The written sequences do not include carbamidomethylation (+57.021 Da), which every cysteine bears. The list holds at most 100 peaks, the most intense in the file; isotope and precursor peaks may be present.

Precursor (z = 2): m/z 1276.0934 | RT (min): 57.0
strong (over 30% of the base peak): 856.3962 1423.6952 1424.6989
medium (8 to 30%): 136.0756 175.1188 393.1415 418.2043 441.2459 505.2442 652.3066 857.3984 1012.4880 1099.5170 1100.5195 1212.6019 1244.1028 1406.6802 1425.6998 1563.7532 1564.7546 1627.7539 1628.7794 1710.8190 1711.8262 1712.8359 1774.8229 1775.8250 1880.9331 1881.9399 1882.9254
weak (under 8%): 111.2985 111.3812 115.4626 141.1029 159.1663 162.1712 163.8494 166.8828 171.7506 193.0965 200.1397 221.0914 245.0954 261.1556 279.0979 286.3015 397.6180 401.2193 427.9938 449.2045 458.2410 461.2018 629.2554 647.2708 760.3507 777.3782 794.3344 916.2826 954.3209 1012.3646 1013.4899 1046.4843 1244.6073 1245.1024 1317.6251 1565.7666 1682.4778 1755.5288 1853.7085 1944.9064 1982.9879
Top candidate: YDNLTGIFGM[Oxidation]PNLSGVGFSFGADR (confidence 0.90)
Modifications: oxidation on M10
Monoisotopic mass: 2550.1849 Da
Explained intensity: 77%
Cleavages seen: 12 of 23
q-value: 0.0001
Source protein: Histidine--tRNA ligase (hisS, A0A0S3UHC6)
Residues: 322-345
Organism: Prevotella intermedia
Stretches of unproven order: Y1-D2, L4-I7, G9-M10, P11-N12, G15-V16, G17-F18, S19-F20, G21-D23
Ions assigned:
* 136.08 = imm(Y)
* 175.12 = y1
* 245.10 = M[Oxidation]P internal
* 279.10 = b2
* 393.14 = b3
* 418.20 = y4
* 647.27 = b6-NH3
* 652.31 = y6
* 760.35 = b7-NH3
* 777.38 = b7
* 856.40 = y8
* 857.40 = y8 M+1
* 1012.49 = y10
* 1013.49 = y10 M+1
* 1099.52 = y11
* 1100.52 = y11 M+1
* 1212.60 = y12
* 1244.10 = precursor-CH4SO++
* 1244.61 = precursor-CH4SO++ M+1
* 1245.10 = precursor-CH4SO++ M+2
* 1406.68 = y14-NH3
* 1423.70 = y14
* 1424.70 = y14 M+1
* 1425.70 = y14 M+2
* 1563.75 = y16-CH4SO
* 1564.75 = y16-CH4SO M+1
* 1565.77 = y16-CH4SO M+2
* 1627.75 = y16
* 1710.82 = y17-CH4SO
* 1711.83 = y17-CH4SO M+1
* 1712.84 = y17-CH4SO M+2
* 1774.82 = y17
* 1775.83 = y17 M+1
* 1880.93 = y19-CH4SO
* 1881.94 = y19-CH4SO M+1

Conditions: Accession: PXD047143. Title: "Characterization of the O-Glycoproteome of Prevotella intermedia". The sample is from Prevotella intermedia ATCC 25611 = DSM 20706. Experimental condition: strain: ATCC 25611. Protease: trypsin. For these measurements the instrument was Orbitrap Fusion Lumos.